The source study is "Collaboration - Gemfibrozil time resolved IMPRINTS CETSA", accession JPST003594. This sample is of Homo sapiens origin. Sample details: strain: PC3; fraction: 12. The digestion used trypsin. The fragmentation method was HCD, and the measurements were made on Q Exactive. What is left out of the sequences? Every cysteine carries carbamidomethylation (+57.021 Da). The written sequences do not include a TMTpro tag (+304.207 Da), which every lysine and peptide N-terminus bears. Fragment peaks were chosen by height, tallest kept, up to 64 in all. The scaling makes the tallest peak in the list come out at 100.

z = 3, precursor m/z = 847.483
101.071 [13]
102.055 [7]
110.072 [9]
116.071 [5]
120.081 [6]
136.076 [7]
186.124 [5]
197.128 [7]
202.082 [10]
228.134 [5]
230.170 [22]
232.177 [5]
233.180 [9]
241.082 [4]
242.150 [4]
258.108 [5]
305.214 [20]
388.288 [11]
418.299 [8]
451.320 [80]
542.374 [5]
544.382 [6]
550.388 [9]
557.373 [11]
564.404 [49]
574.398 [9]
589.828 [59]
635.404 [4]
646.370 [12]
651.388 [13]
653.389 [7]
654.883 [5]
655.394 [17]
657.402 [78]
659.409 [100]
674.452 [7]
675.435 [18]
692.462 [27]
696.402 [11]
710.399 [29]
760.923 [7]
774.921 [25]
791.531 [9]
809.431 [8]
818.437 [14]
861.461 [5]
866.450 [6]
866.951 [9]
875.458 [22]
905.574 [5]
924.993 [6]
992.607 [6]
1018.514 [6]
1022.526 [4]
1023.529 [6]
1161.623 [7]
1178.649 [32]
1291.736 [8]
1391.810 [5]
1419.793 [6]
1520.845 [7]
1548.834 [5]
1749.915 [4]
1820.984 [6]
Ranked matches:
1) LRPQTYDLQESNVQLK 99%
Mods: only the fixed ones
Chemical formula: C100[13C]14H188N26[15N]4O34
Calculated monoisotopic mass: 2539.4255 Da
Explained intensity: 60%
Bonds covered: 11 of 15
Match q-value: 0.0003
Protein match: Septin-8 (SEPTIN8, Q92599)
Position in protein: 83-98
Peaks accounted for: 451.320 y1; 564.404 y2; 692.462 y3; 791.531 y4; 905.574 y5; 992.607 y6; 418.299 b1; 574.398 b2; 1178.649 b7; 589.828 b7^2; 1291.736 b8; 646.370 b8^2; 1419.793 b9; 710.399 b9^2; 1548.834 b10; 774.921 b10^2; 818.437 b11^2; 1749.915 b12; 875.458 b12^2; 924.993 b13^2; 674.452 y3-H2O; 675.435 y3-NH3; 557.373 b2-NH3; 1161.623 b7-NH3; 809.431 b11-H2O^2; 866.450 b12-H2O^2; 866.951 b12-NH3^2; 1520.845 a10; 202.082 internal SN; 228.134 internal VQ; 242.150 internal LQ; 258.108 internal QE; 101.071 Imm-Q; 102.055 Imm-E; 136.076 Imm-Y; 305.214 cleaved tag